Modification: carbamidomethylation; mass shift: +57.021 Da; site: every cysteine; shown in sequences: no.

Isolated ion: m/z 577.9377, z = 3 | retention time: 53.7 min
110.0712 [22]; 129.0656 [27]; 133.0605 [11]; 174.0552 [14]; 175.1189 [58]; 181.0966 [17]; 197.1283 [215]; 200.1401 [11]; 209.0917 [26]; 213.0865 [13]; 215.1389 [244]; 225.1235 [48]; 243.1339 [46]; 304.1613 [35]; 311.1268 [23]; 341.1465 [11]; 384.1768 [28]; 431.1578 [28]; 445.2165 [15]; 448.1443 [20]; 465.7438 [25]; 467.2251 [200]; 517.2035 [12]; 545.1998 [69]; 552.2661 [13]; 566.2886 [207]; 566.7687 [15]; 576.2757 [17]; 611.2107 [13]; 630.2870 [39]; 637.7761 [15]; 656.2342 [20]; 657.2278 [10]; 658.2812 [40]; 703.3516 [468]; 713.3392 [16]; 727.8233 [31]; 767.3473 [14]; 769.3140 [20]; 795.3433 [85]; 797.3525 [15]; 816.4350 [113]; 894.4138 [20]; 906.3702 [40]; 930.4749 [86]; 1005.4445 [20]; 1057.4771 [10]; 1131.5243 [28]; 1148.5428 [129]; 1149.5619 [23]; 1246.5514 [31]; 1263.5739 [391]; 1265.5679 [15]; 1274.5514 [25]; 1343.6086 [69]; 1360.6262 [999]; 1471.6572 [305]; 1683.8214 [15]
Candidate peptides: {"EIEPDW[Dioxidation]NIHVYER": "90%"}
Modified residues: dioxidation on W6 | Monoisotopic mass: 1730.7900 Da | Error: +0.7 ppm | Matched intensity: 82% | Cleavages seen: 11 of 12 | Taxon: Staphylococcus aureus | Precursor neutral mass: 1730.791 Da
Ion assignments:
- 1360.63: y10
- 703.35: y5
- 1263.57: y9
- 1471.66: y11-H2O
- 215.14: a2
- 566.29: y4
- 467.23: y3
- 1148.54: y8
- 816.44: y6
- 930.47: y7
- 795.34: internal PDW[Dioxidation]NIH
- 1343.61: y10-NH3
- 545.20: internal PDW[Dioxidation]N
- 175.12: y1
- 225.12: b2-H2O
- 243.13: b2
- 658.28: internal PDW[Dioxidation]NI
- 304.16: y2
- 1246.55: y9-NH3
- 1131.52: y8-NH3
- 431.16: internal PDW[Dioxidation]
- 465.74: y7++
- 110.07: imm H
- 448.14: internal DW[Dioxidation]N
- 1265.57: b10
- 213.09: internal PD

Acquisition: Material from Staphylococcus aureus was analysed. The digestion used trypsin. Instrument = Orbitrap Fusion Lumos.